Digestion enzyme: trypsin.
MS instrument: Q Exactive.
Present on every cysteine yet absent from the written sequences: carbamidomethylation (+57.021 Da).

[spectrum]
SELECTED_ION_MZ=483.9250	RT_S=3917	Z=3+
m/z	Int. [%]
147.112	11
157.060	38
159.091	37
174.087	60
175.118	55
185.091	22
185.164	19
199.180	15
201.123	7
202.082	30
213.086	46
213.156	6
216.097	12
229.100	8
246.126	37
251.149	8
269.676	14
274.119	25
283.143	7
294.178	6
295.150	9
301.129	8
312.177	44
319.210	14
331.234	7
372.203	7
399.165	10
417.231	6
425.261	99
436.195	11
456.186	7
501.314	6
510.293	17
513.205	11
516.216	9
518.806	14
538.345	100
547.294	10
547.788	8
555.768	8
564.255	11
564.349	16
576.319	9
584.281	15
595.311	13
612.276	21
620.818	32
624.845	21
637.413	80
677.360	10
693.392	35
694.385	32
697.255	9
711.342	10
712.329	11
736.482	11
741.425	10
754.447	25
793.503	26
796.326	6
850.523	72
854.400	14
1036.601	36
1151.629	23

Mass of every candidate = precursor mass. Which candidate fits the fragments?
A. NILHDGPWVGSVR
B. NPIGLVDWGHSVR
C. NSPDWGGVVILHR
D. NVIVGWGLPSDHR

Final answer: C, NSPDWGGVVILHR. Matching b and y ions: 1 for A, 1 for B, 16 for C and 2 for D.

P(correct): 99%
Fragment ions: {"y1": 175.118, "y2": 312.177, "y3": 425.261, "y4": 538.345, "y4^2": 269.676, "y5": 637.413, "y5^2": 319.210, "y6": 736.482, "y7": 793.503, "y8": 850.523, "y9": 1036.601, "y9^2": 518.806, "y10": 1151.629, "y10^2": 576.319, "y11^2": 624.845, "b2": 202.082, "y2-17": 295.150, "y9-17^2": 510.293, "b7-17": 697.255, "b8-17": 796.326, "a2": 174.087, "internal-SP": 185.091, "internal-PD": 213.086, "internal-LH": 251.149, "internal-WGG": 301.129, "internal-PDW": 399.165, "internal-PDWG": 456.186, "internal-PDWGG": 513.205, "internal-PDWGGV": 612.276, "imm(W)": 159.091}